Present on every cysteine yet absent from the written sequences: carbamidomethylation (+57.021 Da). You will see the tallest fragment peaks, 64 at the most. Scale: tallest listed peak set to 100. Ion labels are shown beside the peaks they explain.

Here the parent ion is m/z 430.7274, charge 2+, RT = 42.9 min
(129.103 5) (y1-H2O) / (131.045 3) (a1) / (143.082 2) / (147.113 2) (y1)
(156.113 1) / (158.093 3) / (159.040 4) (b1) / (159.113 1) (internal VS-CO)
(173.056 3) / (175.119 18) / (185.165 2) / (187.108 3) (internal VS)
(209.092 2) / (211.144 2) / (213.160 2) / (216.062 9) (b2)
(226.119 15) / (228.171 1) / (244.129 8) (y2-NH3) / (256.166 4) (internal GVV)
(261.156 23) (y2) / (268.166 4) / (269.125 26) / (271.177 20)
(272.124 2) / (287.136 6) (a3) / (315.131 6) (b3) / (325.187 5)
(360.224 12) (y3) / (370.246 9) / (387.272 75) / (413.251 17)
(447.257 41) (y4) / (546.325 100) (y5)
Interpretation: (+43.01)-DGVVSVNK (highly likely)
Modified residues: carbamylation on the N-terminus | Chemical formula: C35H61N11O14 | Theoretical neutral mass: 859.4399 Da | Precursor mass error: +0.3 ppm | Intensity explained: 52% | Cleavages seen: 7 of 7 | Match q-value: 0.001 | Observed mass: 859.440 Da | Residues whose order the peaks leave open: none

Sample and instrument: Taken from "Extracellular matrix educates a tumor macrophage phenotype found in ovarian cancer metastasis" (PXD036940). Sample origin: Homo sapiens. Experimental condition: clinical group: ovarian cancer metastasis; extract: ECM enrichment, urea solubilization, trypsin digest. The enzyme used for digestion was trypsin. The experiment used Q Exactive as its mass spectrometer.